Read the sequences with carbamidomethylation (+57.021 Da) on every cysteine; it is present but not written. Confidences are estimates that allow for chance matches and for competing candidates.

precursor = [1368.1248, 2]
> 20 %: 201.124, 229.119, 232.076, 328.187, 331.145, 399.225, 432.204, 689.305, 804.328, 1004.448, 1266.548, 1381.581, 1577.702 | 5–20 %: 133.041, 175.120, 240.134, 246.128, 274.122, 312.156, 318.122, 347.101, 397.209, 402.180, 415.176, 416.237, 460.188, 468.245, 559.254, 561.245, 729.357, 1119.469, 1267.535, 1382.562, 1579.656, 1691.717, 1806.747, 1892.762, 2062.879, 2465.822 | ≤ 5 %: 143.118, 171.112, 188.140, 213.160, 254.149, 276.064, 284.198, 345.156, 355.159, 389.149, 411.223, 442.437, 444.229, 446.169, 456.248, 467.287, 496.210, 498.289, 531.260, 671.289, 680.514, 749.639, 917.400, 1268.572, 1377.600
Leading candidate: DLVACIGISDNPVDFDSLDQEPCR (prob. 0.99)
Formula: C114H179N31O43S2 | Theoretical neutral mass: 2734.2214 Da | Precursor error: +5.0 ppm | Intensity explained: 82% | Bonds covered: 18 of 23
Annotation: y_1 (175.120) | y_3 (432.204) | y_4 (561.245) | y_5 (689.305) | y_6 (804.328) | y_7 (917.400) | y_8 (1004.448) | y_9 (1119.469) | y_10 (1266.548) | y_11 (1381.581) | y_13 (1577.702) | y_14 (1691.717) | y_15 (1806.747) | b_2 (229.119) | b_3 (328.187) | b_4 (399.225) | b_5 (559.254) | b_7 (729.357) | y_2-NH3 (318.122) | y_3-NH3 (415.176) | y_5-H2O (671.289) | a_2 (201.124) | a_5 (531.260) | internal-VA-CO (143.118) | internal-VA (171.112) | internal-LV (213.160) | internal-AC (232.076) | internal-CI-CO (246.128) | internal-CI (274.122) | internal-LVA (284.198) | internal-PVD (312.156) | internal-VAC (331.145) | internal-QEP (355.159) | internal-ACIG (402.180) | internal-LVAC (444.229)

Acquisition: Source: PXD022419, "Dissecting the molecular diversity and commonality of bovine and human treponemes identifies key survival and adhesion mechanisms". Recorded for this sample: material: cell pellet. The peptides result from digestion with trypsin. Acquired on Q Exactive.